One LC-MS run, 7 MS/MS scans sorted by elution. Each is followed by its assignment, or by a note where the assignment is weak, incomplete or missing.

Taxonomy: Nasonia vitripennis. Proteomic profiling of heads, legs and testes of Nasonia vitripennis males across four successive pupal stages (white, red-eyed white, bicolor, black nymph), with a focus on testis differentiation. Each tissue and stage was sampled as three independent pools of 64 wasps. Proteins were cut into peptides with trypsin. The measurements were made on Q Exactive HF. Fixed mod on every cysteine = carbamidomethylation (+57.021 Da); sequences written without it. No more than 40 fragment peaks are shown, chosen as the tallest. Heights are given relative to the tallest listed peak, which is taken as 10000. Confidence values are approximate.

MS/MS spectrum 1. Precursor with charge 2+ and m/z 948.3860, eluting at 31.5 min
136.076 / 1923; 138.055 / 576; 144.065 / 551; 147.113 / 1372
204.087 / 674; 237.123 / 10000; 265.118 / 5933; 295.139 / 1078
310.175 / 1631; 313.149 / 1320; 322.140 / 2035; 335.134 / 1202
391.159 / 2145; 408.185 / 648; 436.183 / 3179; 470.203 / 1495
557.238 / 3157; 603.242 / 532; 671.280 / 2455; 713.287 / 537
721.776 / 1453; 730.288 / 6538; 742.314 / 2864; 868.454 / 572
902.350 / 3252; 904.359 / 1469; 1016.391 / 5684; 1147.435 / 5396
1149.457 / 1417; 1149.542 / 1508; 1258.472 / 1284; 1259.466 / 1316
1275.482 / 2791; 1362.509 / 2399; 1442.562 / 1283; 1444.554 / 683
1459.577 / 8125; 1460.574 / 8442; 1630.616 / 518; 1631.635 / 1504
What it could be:
1. TYGNPSQMNCANSCYK via the M+1 peak [0.99]
Bond coverage: 14 of 15
Fragment annotation:
136.076 / 1923 immonium Y; 138.055 / 576 ?; 144.065 / 551 ?; 147.113 / 1372 y1
204.087 / 674 ?; 237.123 / 10000 a2; 265.118 / 5933 b2; 295.139 / 1078 int(PSQ-H2O)
310.175 / 1631 y2; 313.149 / 1320 int(PSQ); 322.140 / 2035 b3; 335.134 / 1202 int(YGN)
391.159 / 2145 ?; 408.185 / 648 a4; 436.183 / 3179 b4; 470.203 / 1495 y3
557.238 / 3157 y4; 603.242 / 532 b6-NH3; 671.280 / 2455 y5; 713.287 / 537 ?
721.776 / 1453 y12-NH3 2+; 730.288 / 6538 y12 2+; 742.314 / 2864 y6; 868.454 / 572 ?
902.350 / 3252 y7; 904.359 / 1469 ?; 1016.391 / 5684 y8; 1147.435 / 5396 y9
1149.457 / 1417 ?; 1149.542 / 1508 ?; 1258.472 / 1284 y10-NH3; 1259.466 / 1316 y10-NH3 M+1
1275.482 / 2791 y10; 1362.509 / 2399 y11; 1442.562 / 1283 y12-NH3; 1444.554 / 683 ?
1459.577 / 8125 y12; 1460.574 / 8442 y12 M+1; 1630.616 / 518 y14; 1631.635 / 1504 ?

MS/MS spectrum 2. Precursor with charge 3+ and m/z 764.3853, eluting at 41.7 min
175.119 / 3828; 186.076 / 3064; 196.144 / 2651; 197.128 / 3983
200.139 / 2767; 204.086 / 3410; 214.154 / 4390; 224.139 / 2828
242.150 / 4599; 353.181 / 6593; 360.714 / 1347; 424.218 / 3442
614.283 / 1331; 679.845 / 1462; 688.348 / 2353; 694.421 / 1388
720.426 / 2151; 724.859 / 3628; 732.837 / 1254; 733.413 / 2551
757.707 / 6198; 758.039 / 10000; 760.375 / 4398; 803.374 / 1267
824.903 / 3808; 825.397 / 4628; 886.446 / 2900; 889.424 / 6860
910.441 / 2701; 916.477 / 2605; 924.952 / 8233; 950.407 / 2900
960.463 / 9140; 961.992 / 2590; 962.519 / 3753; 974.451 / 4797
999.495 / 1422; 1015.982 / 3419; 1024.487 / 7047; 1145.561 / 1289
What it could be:
1. QLQAAEEAGNVEDVDKFNRR via the M+2 peak [0.90]
Bond coverage: 9 of 19
From protein: Flap endonuclease 1 (100114897, A0A7M7G5D1)
Taxon: Nasonia vitripennis
Fragment annotation:
175.119 / 3828 y1; 186.076 / 3064 ?; 196.144 / 2651 ?; 197.128 / 3983 ?
200.139 / 2767 ?; 204.086 / 3410 ?; 214.154 / 4390 a2; 224.139 / 2828 b2-H2O
242.150 / 4599 b2; 353.181 / 6593 b3-NH3; 360.714 / 1347 y5 2+; 424.218 / 3442 b4-NH3
614.283 / 1331 ?; 679.845 / 1462 ?; 688.348 / 2353 ?; 694.421 / 1388 ?
720.426 / 2151 y5; 724.859 / 3628 y12 2+; 732.837 / 1254 ?; 733.413 / 2551 ?
757.707 / 6198 p-H2O 3+; 758.039 / 10000 p-NH3 3+; 760.375 / 4398 y13 2+; 803.374 / 1267 ?
824.903 / 3808 y14 2+; 825.397 / 4628 y14 2+ M+1; 886.446 / 2900 ?; 889.424 / 6860 y15 2+
910.441 / 2701 ?; 916.477 / 2605 ?; 924.952 / 8233 y16 2+; 950.407 / 2900 ?
960.463 / 9140 y17 2+; 961.992 / 2590 ?; 962.519 / 3753 ?; 974.451 / 4797 ?
999.495 / 1422 ?; 1015.982 / 3419 y18-NH3 2+; 1024.487 / 7047 y18 2+; 1145.561 / 1289 ?

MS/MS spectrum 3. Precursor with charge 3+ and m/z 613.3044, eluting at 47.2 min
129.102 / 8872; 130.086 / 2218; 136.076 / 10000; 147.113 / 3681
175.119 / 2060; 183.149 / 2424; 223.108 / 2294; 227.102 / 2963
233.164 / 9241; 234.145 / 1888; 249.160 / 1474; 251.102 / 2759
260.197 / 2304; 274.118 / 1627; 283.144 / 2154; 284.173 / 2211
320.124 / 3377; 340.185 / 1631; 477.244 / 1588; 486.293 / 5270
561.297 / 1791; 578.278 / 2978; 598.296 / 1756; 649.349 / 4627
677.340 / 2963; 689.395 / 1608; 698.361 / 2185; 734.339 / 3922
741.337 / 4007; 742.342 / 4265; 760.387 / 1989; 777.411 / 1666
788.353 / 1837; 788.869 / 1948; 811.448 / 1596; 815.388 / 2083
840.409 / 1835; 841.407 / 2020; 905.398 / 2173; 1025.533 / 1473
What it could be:
1. FIDYGNTDVIHNNVSK via the M+2 peak [0.80]
2. FIDYGN[Deamidated]TDVIHNNVSK via the M+1 peak [0.10]
The extra dalton could be deamidation or an isotope peak.
Fragment annotation for the first candidate:
129.102 / 8872 y1-H2O; 130.086 / 2218 y1-NH3; 136.076 / 10000 immonium Y; 147.113 / 3681 y1
175.119 / 2060 ?; 183.149 / 2424 ?; 223.108 / 2294 ?; 227.102 / 2963 ?
233.164 / 9241 a2; 234.145 / 1888 y2; 249.160 / 1474 ?; 251.102 / 2759 ?
260.197 / 2304 ?; 274.118 / 1627 ?; 283.144 / 2154 ?; 284.173 / 2211 ?
320.124 / 3377 ?; 340.185 / 1631 ?; 477.244 / 1588 ?; 486.293 / 5270 ?
561.297 / 1791 y5; 578.278 / 2978 ?; 598.296 / 1756 ?; 649.349 / 4627 ?
677.340 / 2963 ?; 689.395 / 1608 ?; 698.361 / 2185 y6; 734.339 / 3922 ?
741.337 / 4007 ?; 742.342 / 4265 ?; 760.387 / 1989 ?; 777.411 / 1666 ?
788.353 / 1837 ?; 788.869 / 1948 ?; 811.448 / 1596 y7; 815.388 / 2083 ?
840.409 / 1835 ?; 841.407 / 2020 ?; 905.398 / 2173 ?; 1025.533 / 1473 y9

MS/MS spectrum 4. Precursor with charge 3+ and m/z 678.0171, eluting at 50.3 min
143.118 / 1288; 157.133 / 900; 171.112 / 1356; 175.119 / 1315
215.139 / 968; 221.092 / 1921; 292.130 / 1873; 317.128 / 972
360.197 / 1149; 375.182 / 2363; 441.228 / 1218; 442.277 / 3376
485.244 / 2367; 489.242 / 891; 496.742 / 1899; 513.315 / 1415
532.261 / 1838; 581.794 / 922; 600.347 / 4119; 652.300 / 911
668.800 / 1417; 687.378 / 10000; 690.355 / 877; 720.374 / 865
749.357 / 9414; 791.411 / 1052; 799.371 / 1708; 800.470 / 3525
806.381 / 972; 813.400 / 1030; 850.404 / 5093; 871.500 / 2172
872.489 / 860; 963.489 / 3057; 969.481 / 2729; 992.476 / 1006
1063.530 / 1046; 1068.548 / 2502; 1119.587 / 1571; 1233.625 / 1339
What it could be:
1. CGVKPEQIGVITPYEGQR via the M+1 peak [0.99]
Bond coverage: 11 of 17
From protein: DNA helicase (A0A7M7GE33)
Taxon: Nasonia vitripennis
Fragment annotation:
143.118 / 1288 int(IG-CO); 157.133 / 900 ?; 171.112 / 1356 int(IG); 175.119 / 1315 y1
215.139 / 968 int(IT); 221.092 / 1921 ?; 292.130 / 1873 ?; 317.128 / 972 b3
360.197 / 1149 y3; 375.182 / 2363 y6 2+; 441.228 / 1218 ?; 442.277 / 3376 ?
485.244 / 2367 b9 2+; 489.242 / 891 y4; 496.742 / 1899 ?; 513.315 / 1415 ?
532.261 / 1838 ?; 581.794 / 922 ?; 600.347 / 4119 ?; 652.300 / 911 y5
668.800 / 1417 ?; 687.378 / 10000 ?; 690.355 / 877 ?; 720.374 / 865 ?
749.357 / 9414 y6; 791.411 / 1052 ?; 799.371 / 1708 b7; 800.470 / 3525 ?
806.381 / 972 ?; 813.400 / 1030 ?; 850.404 / 5093 y7; 871.500 / 2172 ?
872.489 / 860 ?; 963.489 / 3057 y8; 969.481 / 2729 b9; 992.476 / 1006 ?
1063.530 / 1046 ?; 1068.548 / 2502 b10; 1119.587 / 1571 y10; 1233.625 / 1339 ?

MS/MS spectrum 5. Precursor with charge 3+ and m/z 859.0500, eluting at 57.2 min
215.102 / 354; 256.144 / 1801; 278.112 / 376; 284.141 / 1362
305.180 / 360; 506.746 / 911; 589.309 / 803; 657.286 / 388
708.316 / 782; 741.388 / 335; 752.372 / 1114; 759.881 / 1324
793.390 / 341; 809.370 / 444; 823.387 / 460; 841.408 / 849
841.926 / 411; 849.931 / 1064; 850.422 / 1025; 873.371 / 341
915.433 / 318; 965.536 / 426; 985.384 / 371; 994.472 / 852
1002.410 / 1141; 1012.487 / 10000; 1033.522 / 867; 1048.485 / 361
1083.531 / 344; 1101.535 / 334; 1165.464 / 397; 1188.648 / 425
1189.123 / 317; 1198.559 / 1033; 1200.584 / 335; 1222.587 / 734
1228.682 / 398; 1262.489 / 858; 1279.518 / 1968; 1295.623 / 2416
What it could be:
1. GDNKNQSEEYNPWPYYHFTGK via the M+1 peak [0.99]
Bond coverage: 11 of 20
From protein: Methionine aminopeptidase (100122741, A0A7M7LRJ1)
Taxon: Nasonia vitripennis
Fragment annotation:
215.102 / 354 ?; 256.144 / 1801 int(PW-CO); 278.112 / 376 int(YN); 284.141 / 1362 int(PW)
305.180 / 360 y3; 506.746 / 911 y8 2+; 589.309 / 803 y5; 657.286 / 388 b6
708.316 / 782 int(PYYHF); 741.388 / 335 ?; 752.372 / 1114 y6; 759.881 / 1324 ?
793.390 / 341 ?; 809.370 / 444 ?; 823.387 / 460 ?; 841.408 / 849 ?
841.926 / 411 ?; 849.931 / 1064 ?; 850.422 / 1025 ?; 873.371 / 341 b8
915.433 / 318 y7; 965.536 / 426 ?; 985.384 / 371 b9-NH3; 994.472 / 852 y8-H2O
1002.410 / 1141 b9; 1012.487 / 10000 y8; 1033.522 / 867 ?; 1048.485 / 361 ?
1083.531 / 344 ?; 1101.535 / 334 ?; 1165.464 / 397 b10; 1188.648 / 425 ?
1189.123 / 317 ?; 1198.559 / 1033 y9; 1200.584 / 335 ?; 1222.587 / 734 ?
1228.682 / 398 ?; 1262.489 / 858 b11-NH3; 1279.518 / 1968 b11; 1295.623 / 2416 y10

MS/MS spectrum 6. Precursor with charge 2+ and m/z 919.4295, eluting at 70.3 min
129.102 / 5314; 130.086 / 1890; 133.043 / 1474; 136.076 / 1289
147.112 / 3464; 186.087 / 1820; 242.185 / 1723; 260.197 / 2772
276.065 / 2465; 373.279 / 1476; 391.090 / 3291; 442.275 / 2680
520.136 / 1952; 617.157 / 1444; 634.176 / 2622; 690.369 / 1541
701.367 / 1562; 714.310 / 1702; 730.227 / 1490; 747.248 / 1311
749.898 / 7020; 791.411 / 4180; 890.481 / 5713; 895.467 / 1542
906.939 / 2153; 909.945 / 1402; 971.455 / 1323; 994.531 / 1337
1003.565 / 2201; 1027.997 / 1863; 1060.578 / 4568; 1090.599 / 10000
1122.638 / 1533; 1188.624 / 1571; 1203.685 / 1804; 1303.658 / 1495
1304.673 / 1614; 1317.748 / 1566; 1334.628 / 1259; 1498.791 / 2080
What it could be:
1. CDDENISIVTSEDVLK via the M+1 peak [0.99]
Bond coverage: 11 of 15
Fragment annotation:
129.102 / 5314 y1-H2O; 130.086 / 1890 y1-NH3; 133.043 / 1474 a1; 136.076 / 1289 ?
147.112 / 3464 y1; 186.087 / 1820 ?; 242.185 / 1723 y2-H2O; 260.197 / 2772 y2
276.065 / 2465 b2; 373.279 / 1476 ?; 391.090 / 3291 b3; 442.275 / 2680 ?
520.136 / 1952 b4; 617.157 / 1444 b5-NH3; 634.176 / 2622 b5; 690.369 / 1541 y6
701.367 / 1562 ?; 714.310 / 1702 ?; 730.227 / 1490 b6-NH3; 747.248 / 1311 b6
749.898 / 7020 ?; 791.411 / 4180 y7; 890.481 / 5713 y8; 895.467 / 1542 ?
906.939 / 2153 ?; 909.945 / 1402 ?; 971.455 / 1323 ?; 994.531 / 1337 ?
1003.565 / 2201 y9; 1027.997 / 1863 ?; 1060.578 / 4568 ?; 1090.599 / 10000 y10
1122.638 / 1533 ?; 1188.624 / 1571 ?; 1203.685 / 1804 y11; 1303.658 / 1495 ?
1304.673 / 1614 ?; 1317.748 / 1566 ?; 1334.628 / 1259 ?; 1498.791 / 2080 ?

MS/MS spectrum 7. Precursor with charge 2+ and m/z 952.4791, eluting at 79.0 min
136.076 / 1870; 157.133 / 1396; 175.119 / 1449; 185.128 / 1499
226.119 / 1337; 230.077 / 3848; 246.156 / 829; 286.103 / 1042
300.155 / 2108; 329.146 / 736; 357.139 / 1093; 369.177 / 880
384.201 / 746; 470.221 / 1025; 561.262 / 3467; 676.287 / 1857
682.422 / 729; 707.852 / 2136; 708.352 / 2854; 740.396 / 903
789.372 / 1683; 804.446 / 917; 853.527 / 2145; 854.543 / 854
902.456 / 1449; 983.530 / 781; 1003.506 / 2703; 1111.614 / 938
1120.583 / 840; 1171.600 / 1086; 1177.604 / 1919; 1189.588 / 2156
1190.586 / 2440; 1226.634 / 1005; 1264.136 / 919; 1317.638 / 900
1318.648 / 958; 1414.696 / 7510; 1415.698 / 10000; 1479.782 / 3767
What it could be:
1. ALDSTPGAWTLIDGEEAR via the M+2 peak [0.90]
Bond coverage: 12 of 17
From protein: 10-formyltetrahydrofolate dehydrogenase (100119020, A0A7M7G7T3)
Taxon: Nasonia vitripennis
Fragment annotation:
136.076 / 1870 ?; 157.133 / 1396 a2; 175.119 / 1449 y1; 185.128 / 1499 b2
226.119 / 1337 int(PGA); 230.077 / 3848 ?; 246.156 / 829 y2; 286.103 / 1042 ?
300.155 / 2108 b3; 329.146 / 736 ?; 357.139 / 1093 ?; 369.177 / 880 b4-H2O
384.201 / 746 ?; 470.221 / 1025 b5-H2O; 561.262 / 3467 y5; 676.287 / 1857 y6
682.422 / 729 ?; 707.852 / 2136 y13 2+; 708.352 / 2854 y13 2+ M+1; 740.396 / 903 ?
789.372 / 1683 y7; 804.446 / 917 ?; 853.527 / 2145 ?; 854.543 / 854 ?
902.456 / 1449 y8; 983.530 / 781 ?; 1003.506 / 2703 y9; 1111.614 / 938 ?
1120.583 / 840 ?; 1171.600 / 1086 ?; 1177.604 / 1919 ?; 1189.588 / 2156 y10
1190.586 / 2440 y10 M+1; 1226.634 / 1005 b12; 1264.136 / 919 ?; 1317.638 / 900 y12
1318.648 / 958 y12 M+1; 1414.696 / 7510 y13; 1415.698 / 10000 y13 M+1; 1479.782 / 3767 ?